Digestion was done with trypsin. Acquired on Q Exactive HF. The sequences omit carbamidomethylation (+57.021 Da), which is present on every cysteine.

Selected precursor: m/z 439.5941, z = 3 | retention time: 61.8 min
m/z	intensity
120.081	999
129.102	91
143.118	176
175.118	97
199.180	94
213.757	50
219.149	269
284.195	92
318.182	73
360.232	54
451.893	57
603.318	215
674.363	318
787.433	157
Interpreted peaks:
mz,ion
120.081,Imm-F
175.118,y1
219.149,a2
284.195,int GII
318.182,int FGI
360.232,y3
603.318,y6
674.363,y7
787.433,y8
Match: VFGIILAGGEGKR (prob. 70%); or IFGIVLAGGEGKR (prob. 20%)